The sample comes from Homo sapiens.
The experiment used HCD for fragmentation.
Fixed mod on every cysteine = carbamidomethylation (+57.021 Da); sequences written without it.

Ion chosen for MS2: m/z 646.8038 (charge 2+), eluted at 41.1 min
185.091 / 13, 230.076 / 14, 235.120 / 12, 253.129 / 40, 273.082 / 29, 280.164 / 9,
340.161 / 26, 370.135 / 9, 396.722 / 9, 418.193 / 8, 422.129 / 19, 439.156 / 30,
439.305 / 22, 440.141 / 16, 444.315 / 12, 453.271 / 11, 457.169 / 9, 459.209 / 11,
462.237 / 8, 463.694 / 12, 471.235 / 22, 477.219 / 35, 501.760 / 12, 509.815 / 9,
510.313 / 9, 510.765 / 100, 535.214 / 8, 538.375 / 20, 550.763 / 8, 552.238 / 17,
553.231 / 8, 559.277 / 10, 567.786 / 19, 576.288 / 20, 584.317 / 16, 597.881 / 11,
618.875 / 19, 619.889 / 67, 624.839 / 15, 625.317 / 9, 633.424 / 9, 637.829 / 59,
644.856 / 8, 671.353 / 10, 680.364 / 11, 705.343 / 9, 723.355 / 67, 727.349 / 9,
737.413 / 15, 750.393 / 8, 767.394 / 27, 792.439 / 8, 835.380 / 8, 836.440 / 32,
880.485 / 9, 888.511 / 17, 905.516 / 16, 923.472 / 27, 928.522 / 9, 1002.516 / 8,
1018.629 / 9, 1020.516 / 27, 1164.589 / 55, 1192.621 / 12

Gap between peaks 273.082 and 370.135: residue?
That is a gap of 97.053, so it matches proline (P) (residue mass 97.053).

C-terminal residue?
H, histidine.

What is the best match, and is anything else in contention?
(carb)-DNPSIFVHSPH 99%

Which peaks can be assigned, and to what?
185.09 (int(PS)) | 235.12 (y_2-H2O) | 253.13 (y_2) | 273.08 (b_2) | 340.16 (y_3) | 370.14 (b_3) | 439.16 (b_4-H2O) | 440.14 (b_4-NH3) | 457.17 (b_4) | 459.21 (y_4-H2O) | 462.24 (y_8^2+) | 471.24 (int(FVHS)) | 477.22 (y_4) | 501.76 (y_9-H2O^2+) | 510.77 (y_9^2+) | 552.24 (b_5-H2O) | 559.28 (y_10-NH3^2+) | 567.79 (y_10^2+) | 576.29 (y_5) | 705.34 (y_6-H2O) | 723.36 (y_6) | 836.44 (y_7) | 923.47 (y_8) | 1002.52 (y_9-H2O) | 1020.52 (y_9)

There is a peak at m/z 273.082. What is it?
m/z 273.082: b_2, the first 2 residues (DN), charge 1+.